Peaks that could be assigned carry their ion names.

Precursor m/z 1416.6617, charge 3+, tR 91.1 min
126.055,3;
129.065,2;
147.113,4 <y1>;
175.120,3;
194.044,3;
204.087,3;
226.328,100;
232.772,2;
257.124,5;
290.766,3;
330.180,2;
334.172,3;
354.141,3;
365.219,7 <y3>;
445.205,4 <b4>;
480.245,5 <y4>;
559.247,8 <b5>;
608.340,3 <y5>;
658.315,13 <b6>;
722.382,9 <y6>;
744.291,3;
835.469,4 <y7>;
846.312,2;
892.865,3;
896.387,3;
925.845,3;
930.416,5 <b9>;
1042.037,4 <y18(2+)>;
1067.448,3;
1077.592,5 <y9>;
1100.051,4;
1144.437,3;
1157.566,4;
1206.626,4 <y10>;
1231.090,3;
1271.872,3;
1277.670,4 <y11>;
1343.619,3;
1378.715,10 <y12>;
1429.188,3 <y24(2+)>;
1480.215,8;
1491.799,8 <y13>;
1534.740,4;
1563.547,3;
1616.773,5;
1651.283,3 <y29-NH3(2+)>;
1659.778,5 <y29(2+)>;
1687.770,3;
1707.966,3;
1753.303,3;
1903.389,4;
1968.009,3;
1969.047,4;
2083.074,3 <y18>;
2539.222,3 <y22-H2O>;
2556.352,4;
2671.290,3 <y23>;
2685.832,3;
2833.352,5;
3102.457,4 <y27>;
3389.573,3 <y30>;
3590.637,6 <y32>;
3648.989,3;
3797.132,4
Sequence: TSQQNVSNASEGSTWNPFDDDNFSKLTAEELLNKDFAK
Match confidence: firm, 99%
Chemical formula: C183H275N49O68
Precursor mass error: +1.5 ppm
Cleavages seen: 20 of 37

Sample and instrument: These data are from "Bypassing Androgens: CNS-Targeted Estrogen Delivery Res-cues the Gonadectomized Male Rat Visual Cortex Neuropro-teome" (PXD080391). Material from Rattus norvegicus was analysed. Recorded for this sample: strain: Brown Norway; material: visual cortex; treatment: orchiectomy. The digestion used trypsin. Data were collected on Orbitrap Exploris 480.